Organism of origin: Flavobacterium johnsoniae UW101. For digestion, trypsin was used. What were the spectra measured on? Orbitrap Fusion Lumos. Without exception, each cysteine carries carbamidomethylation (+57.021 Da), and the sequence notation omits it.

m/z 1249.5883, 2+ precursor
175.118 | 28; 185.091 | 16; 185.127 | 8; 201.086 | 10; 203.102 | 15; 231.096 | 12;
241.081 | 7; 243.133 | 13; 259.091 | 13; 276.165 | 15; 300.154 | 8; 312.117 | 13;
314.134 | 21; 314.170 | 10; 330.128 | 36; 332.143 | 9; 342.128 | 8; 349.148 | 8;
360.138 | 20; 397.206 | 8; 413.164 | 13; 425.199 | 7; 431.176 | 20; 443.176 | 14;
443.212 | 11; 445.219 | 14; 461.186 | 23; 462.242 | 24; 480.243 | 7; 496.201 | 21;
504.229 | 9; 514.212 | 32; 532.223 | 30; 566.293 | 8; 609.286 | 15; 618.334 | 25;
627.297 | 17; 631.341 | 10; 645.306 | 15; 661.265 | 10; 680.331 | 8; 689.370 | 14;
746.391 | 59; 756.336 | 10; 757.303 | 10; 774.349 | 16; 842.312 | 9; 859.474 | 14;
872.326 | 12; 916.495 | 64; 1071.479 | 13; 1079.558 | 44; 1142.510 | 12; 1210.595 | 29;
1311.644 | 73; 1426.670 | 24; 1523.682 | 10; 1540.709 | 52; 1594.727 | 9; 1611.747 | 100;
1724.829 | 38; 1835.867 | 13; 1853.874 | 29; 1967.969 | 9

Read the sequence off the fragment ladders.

Given a precursor m/z of 1249.5883 and a charge of 2+, the neutral mass equals 2497.162 Da.

Reading the y ions from the C-terminus, with water plus a proton (19.018) as the start:
y1 175.118: +156.100 = R
y2 276.165: +101.047 = T
y3 462.242: +186.077 = W
y 618.334: +156.092 = possibly R, or G + V (order not shown)
y 689.370: +71.036 = A
y 746.391: +57.021 = G
y 859.474: +113.083 = L/I
y 916.495: +57.021 = G
y 1079.558: +163.063 = Y
y 1210.595: +131.037 = M
y 1311.644: +101.049 = T
y 1426.670: +115.026 = D
y 1540.709: +114.039 = N
y 1611.747: +71.038 = A
y 1724.829: +113.082 = L/I
y 1853.874: +129.045 = E
Difference between MH+ and the last y ion: 644.30 = an unread stretch

b series, N-terminal residue first, counted from a proton (1.007):
b2 203.102: +202.095 = possibly A + M, or T + T (order not shown)
b3 332.143: +129.041 = E
b4 461.186: +129.043 = E
b5 532.223: +71.037 = A
b6 645.306: +113.083 = L/I
b7 774.349: +129.043 = E

Result: <gap 202.095>EEALELANDTMYGLGA<gap 156.092>WTR, incomplete where a mass is shown. Leu and Ile weigh the same, so both are written L.

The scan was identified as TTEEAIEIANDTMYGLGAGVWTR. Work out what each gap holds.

202.095 Da is TT, whose residues add up to 202.095.
156.092 Da is GV, whose residues add up to 156.090.
Peptide mass: 2497.180 Da (calculated).

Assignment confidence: confident, 99%
Labelled peaks:
* 175.12 = y1
* 185.09 = b2-H2O
* 185.13 = internal-AI
* 201.09 = internal-EA
* 203.10 = b2
* 231.10 = internal-TE
* 241.08 = internal-EE-H2O
* 243.13 = internal-IE
* 259.09 = internal-EE
* 276.17 = y2
* 312.12 = internal-EEA-H2O
* 314.13 = b3-H2O
* 314.17 = internal-EAI
* 330.13 = internal-EEA
* 332.14 = b3
* 342.13 = internal-TEE-H2O
* 360.14 = internal-TEE
* 431.18 = internal-TEEA
* 443.18 = b4-H2O
* 443.21 = internal-EEAI
* 445.22 = y3-NH3
* 461.19 = b4
* 462.24 = y3
* 504.23 = a5
* 514.21 = b5-H2O
* 532.22 = b5
* 618.33 = y5
* 627.30 = b6-H2O
* 645.31 = b6
* 689.37 = y6
* 746.39 = y7
* 756.34 = b7-H2O
* 774.35 = b7
* 859.47 = y8
* 916.50 = y9
* 1079.56 = y10
* 1210.60 = y11
* 1311.64 = y12
* 1426.67 = y13
* 1523.68 = y14-NH3
* 1540.71 = y14
* 1594.73 = y15-NH3
* 1611.75 = y15
* 1724.83 = y16
* 1835.87 = y17-H2O
* 1853.87 = y17